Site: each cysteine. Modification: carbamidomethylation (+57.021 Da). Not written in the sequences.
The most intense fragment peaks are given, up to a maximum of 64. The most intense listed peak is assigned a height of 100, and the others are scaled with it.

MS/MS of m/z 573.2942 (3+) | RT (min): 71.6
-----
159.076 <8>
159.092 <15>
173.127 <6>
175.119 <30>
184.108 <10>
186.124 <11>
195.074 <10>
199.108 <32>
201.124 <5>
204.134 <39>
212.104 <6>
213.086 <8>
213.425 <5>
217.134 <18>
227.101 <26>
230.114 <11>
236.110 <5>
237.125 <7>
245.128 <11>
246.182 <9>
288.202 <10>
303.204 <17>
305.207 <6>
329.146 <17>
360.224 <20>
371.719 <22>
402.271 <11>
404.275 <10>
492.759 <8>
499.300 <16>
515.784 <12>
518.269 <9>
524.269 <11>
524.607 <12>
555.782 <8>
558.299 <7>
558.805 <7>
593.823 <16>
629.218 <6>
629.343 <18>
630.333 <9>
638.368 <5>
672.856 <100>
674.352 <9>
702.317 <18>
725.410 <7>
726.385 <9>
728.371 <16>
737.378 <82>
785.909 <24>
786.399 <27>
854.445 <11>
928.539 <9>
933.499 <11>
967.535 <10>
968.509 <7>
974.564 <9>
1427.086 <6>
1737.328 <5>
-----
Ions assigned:
175.119  y1+ +R
288.202  y2+ +I
499.300  y4+ +PN
371.719  y6++ +SR
558.299  y9++ +MLE
593.823  y10++ +A
629.343  y11++ +A
672.856  y12++ +S
737.378  y13++ +E
785.909  y14++ +P
524.269  y14+++
245.128  b2+ +FP
638.368  y5-NH3+
725.410  y6-NH3+
854.445  y7-NH3+
967.535  y8-NH3+
728.371  y13-H2O++
217.134  a2+
159.076  int SA
184.108  int PN-CO
199.108  int PE-CO
212.104  int PN
227.101  int PE
230.114  int SAA
524.607  y14+++ M+1
558.805  y9++ M+1
Proposed peptide: FPESAAMLESRPNIR 99%
Mods: none
Precursor error: -0.6 ppm
Share of listed intensity explained: 59%
Backbone bonds with an ion: 10 of 14
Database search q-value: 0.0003
Source protein: glutathione transferase (gstF, Q1LKE8)
Taxon: Cupriavidus metallidurans
Precursor neutral mass: 1716.861 Da

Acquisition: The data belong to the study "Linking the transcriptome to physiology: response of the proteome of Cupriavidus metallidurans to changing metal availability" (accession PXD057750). Material from Cupriavidus metallidurans CH34 was analysed. Recorded for this sample: medium: Tris-buffered mineral salt medium with sodium gluconate. Protease: trypsin. Tandem mass spectra were obtained on Orbitrap Exploris 480 by means of HCD fragmentation.